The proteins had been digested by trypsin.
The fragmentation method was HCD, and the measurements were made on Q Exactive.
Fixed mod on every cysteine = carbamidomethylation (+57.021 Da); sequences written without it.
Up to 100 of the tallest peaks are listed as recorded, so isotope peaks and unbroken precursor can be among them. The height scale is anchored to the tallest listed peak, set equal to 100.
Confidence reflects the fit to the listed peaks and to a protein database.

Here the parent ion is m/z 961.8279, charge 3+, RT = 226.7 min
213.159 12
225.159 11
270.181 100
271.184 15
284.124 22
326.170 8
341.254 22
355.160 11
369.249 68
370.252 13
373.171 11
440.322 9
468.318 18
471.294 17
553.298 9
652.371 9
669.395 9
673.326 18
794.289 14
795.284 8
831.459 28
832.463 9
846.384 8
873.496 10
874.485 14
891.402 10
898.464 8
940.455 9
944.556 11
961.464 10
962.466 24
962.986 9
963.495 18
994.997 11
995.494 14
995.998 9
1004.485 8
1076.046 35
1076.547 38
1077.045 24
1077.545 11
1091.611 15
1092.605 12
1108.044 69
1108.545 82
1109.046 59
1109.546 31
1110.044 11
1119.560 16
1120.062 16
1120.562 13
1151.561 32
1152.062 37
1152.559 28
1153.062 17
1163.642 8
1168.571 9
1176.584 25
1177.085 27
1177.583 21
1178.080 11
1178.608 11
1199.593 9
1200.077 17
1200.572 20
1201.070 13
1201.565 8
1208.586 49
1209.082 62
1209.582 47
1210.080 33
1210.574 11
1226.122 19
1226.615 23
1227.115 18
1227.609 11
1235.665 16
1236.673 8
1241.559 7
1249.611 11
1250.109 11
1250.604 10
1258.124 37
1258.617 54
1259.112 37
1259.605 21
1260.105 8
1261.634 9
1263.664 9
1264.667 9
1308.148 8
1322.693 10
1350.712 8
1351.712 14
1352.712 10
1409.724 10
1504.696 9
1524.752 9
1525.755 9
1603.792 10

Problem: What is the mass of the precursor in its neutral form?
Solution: The expression (m/z − 1.00728) × 3 evaluates to 2882.462 Da.

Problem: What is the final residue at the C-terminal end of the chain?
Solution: R (arginine).

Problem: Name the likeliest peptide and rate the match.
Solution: GVLVVNSPEGNTIAAAEHALAM[Oxidation]M[Oxidation]LSLSR - 99%

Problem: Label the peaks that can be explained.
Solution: 213.159 internal-VL | 270.181 b3 | 271.184 b3 13C | 284.124 internal-PEG | 341.254 a4 | 369.249 b4 | 370.252 b4 13C | 440.322 a5 | 468.318 b5 | 652.371 b7-NH3 | 669.395 b7 | 940.455 y8 | 963.495 b20-H2O++ | 994.997 y19++ | 995.494 y19++ 13C | 995.998 y19++ 13C2 | 1076.046 y21-CH4SO++ | 1076.547 y21-CH4SO++ 13C | 1077.045 y21-CH4SO++ 13C2 | 1077.545 y21-CH4SO++ 13C3 | 1108.044 y21++ | 1108.545 y21++ 13C | 1109.046 y21++ 13C2 | 1109.546 y21++ 13C3 | 1119.560 y22-CH4SO++ | 1120.062 y22-CH4SO++ 13C | 1120.562 y22-CH4SO++ 13C2 | 1151.561 y22++ | 1152.062 y22++ 13C | 1152.559 y22++ 13C2 | 1153.062 y22++ 13C3 | 1176.584 y23-CH4SO++ | 1177.085 y23-CH4SO++ 13C | 1177.583 y23-CH4SO++ 13C2 | 1178.080 y23-CH4SO++ 13C3 | 1199.593 y23-H2O++ | 1200.077 y23-NH3++ | 1200.572 y23-NH3++ 13C | 1201.070 y23-NH3++ 13C2 | 1201.565 y23-NH3++ 13C3 | 1208.586 y23++ | 1209.082 y23++ 13C | 1209.582 y23++ 13C2 | 1210.080 y23++ 13C3 | 1226.122 y24-CH4SO++ | 1226.615 y24-CH4SO++ 13C | 1227.115 y24-CH4SO++ 13C2 | 1227.609 y24-CH4SO++ 13C3 | 1249.611 y24-NH3++ | 1250.109 y24-NH3++ 13C | 1250.604 y24-NH3++ 13C2 | 1258.124 y24++ | 1258.617 y24++ 13C | 1259.112 y24++ 13C2 | 1259.605 y24++ 13C3 | 1261.634 y11 | 1263.664 b13-NH3 | 1264.667 b13-NH3 13C | 1351.712 b14 | 1352.712 b14 13C | 1603.792 y15

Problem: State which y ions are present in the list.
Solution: y8, y11, y15, y19, y21, y22, y23 and y24.

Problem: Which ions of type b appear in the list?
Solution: b3, b4, b5, b7 and b14.